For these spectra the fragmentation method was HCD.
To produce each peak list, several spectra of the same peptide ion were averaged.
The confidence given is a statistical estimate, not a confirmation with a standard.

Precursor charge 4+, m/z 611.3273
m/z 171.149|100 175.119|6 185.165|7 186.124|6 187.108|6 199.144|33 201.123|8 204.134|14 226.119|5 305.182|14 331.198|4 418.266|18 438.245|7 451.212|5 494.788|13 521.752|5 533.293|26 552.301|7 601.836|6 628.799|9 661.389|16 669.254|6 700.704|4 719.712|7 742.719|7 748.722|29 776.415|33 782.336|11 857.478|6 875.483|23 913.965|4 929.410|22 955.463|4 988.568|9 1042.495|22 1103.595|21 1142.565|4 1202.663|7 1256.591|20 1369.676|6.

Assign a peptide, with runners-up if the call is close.
VVSGGTDNHLFLVDLVDKN(+0.98)LTGK [firm]

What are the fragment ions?
171.149 = a2+, 186.124 = y2-H2O+, 187.108 = y2-NH3+, 199.144 = b2+, 201.123 = y4-NH3++, 204.134 = y2+, 305.182 = y3+, 331.198 = y6++, 418.266 = y4+, 438.245 = y8++, 494.788 = y9++, 533.293 = y5+, 552.301 = y10++, 601.836 = y11++, 661.389 = y6+, 700.704 = y19+++, 719.712 = y20+++, 748.722 = y21+++, 776.415 = y7+, 857.478 = y8-H2O+, 875.483 = y8+, 988.568 = y9+, 1103.595 = y10+, 1202.663 = y11+

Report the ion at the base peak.
What appears at m/z 171.149 is a2+, namely the first 2 residues (VV), charge 1+, minus CO.

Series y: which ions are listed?
y2, y3, y4, y5, y6, y7, y8, y9, y10, y11, y19, y20 and y21.